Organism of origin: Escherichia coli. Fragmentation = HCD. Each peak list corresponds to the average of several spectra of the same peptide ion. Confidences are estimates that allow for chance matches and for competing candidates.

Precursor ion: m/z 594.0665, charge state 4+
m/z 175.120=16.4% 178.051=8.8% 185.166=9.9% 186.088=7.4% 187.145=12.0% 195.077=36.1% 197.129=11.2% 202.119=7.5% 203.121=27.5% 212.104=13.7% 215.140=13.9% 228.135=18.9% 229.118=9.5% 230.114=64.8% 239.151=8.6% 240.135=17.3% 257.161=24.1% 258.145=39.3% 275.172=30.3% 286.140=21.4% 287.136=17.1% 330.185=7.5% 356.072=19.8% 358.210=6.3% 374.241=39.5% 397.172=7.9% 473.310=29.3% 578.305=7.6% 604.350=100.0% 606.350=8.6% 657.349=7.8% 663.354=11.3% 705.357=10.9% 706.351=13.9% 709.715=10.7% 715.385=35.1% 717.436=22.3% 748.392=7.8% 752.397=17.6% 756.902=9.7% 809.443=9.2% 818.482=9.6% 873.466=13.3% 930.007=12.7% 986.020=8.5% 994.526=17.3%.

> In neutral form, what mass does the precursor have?
2372.237 Da; that is (m/z − 1.00728) times 4.

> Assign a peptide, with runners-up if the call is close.
  TQGVELEIRKDDGNTIMVVQK (0.99)

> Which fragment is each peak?
275.17 y2
374.24 y3
473.31 y4
604.35 y5
717.44 y6
818.48 y7
752.40 y13++
873.47 y15++
930.01 y16++
994.53 y17++
663.35 y17+++
715.39 y19+++
230.11 b2
287.14 b3
257.16 y2-H2O
258.15 y2-NH3
986.02 y17-NH3++
212.10 b2-H2O
202.12 a2
186.09 internal QG
187.15 internal TI-CO
197.13 internal TI-H2O
215.14 internal TI
228.14 internal VQ
229.12 internal VE
286.14 internal GVE
330.19 internal MVV

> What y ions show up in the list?
y2, y3, y4, y5, y6, y7, y13, y15, y16, y17 and y19.

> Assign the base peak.
The m/z 604.350 peak is y5, meaning the last 5 residues (MVVQK), charge 1+.

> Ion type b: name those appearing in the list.
b2 and b3.